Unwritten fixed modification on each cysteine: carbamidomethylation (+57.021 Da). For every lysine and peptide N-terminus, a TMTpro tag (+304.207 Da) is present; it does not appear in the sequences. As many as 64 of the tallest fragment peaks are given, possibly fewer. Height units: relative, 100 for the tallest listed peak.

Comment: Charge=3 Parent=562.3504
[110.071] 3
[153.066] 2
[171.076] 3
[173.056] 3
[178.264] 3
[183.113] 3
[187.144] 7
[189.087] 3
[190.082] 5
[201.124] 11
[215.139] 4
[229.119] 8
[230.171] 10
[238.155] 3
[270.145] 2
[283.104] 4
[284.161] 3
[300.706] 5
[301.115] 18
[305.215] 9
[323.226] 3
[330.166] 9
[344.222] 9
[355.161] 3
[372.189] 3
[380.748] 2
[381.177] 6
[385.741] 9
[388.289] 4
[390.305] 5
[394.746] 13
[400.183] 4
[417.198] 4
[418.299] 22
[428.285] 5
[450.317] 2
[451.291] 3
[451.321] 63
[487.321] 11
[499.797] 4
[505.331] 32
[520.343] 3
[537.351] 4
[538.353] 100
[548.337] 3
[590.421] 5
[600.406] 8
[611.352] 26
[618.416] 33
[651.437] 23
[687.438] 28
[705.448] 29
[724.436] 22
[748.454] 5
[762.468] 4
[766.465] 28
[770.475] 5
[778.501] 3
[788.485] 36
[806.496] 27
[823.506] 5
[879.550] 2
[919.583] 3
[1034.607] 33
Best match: ISLSTLDLSK - almost certain
Mods: only the fixed ones
Precursor mass error: +1.5 ppm
Source protein: Ubiquinone biosynthesis protein COQ4 homolog, mitochondrial (Coq4, Q8BGB8)
Position in protein: 106-115
Organism: Mus musculus
Residues whose order the peaks leave open: none
Assigned peaks:
- 451.321: y1
- 538.353: y2
- 651.437: y3
- 766.465: y4
- 879.550: y5
- 418.299: b1
- 505.331: b2
- 618.416: b3
- 705.448: b4
- 806.496: b5
- 919.583: b6
- 1034.607: b7
- 520.343: y2-H2O
- 748.454: y4-H2O
- 487.321: b2-H2O
- 600.406: b3-H2O
- 687.438: b4-H2O
- 788.485: b5-H2O
- 390.305: a1
- 590.421: a3
- 778.501: a5
- 171.076: internal ST-H2O
- 183.113: internal SL-H2O
- 187.144: internal TL-CO
- 189.087: internal ST
- 201.124: internal SL
- 215.139: internal TL
- 229.119: internal LD
- 330.166: internal TLD
- 417.198: internal STLD
- 305.215: tag ion

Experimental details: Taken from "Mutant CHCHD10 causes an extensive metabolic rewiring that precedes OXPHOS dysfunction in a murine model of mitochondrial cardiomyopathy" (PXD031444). Source species: Mus musculus. Protease: trypsin. Instrument used: Orbitrap Fusion Lumos. Fragmentation used: HCD.